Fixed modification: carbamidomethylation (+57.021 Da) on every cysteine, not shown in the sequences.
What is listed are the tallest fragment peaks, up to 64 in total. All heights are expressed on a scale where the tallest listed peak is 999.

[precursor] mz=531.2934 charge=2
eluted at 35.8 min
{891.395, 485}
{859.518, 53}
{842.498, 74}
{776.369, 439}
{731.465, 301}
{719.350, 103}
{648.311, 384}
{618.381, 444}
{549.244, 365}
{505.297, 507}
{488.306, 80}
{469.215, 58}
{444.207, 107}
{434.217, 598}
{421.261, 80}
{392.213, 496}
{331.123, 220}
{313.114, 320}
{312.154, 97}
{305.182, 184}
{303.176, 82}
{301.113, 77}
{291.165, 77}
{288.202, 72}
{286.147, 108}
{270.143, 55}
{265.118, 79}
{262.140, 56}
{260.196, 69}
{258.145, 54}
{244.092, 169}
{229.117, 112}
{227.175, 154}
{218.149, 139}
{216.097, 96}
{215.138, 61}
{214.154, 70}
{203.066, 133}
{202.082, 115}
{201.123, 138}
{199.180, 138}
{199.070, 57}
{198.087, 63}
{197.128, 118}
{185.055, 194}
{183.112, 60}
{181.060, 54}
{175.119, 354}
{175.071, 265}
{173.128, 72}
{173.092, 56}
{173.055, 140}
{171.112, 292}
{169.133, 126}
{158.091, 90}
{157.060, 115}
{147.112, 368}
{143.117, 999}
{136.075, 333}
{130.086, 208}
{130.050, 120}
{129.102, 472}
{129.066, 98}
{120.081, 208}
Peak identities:
147.112,y1
218.149,y2
305.182,y3
392.213,y4
505.297,y5
618.381,y6
731.465,y7
859.518,y8
203.066,b2
331.123,b3
444.207,b4
129.102,y1-H2O
130.086,y1-NH3
201.123,y2-NH3
842.498,y8-NH3
421.261,y8-H2O^2
185.055,b2-H2O
313.114,b3-H2O
175.071,a2
Top hit: DSQLIISSAK (near certain)
Precursor error: -3.9 ppm; Backbone bonds with an ion: 8 of 9; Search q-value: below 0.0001
Probably mixed in: GLDGAVDMGAR, charge 2, m/z 531.25; its peaks: b2 171.112, y1 175.119, y3 303.176, y4 434.217, y5 549.244, y6 648.311, y7 719.350, y8 776.369, y9 891.395

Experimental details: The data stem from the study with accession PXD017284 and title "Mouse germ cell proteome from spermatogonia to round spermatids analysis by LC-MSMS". The analysed material came from Mus musculus. Conditions of this sample: material: male germ cells; fraction: fraction 1. Proteolysis was carried out with trypsin. The spectra come from Q Exactive HF, and fragmentation was by HCD.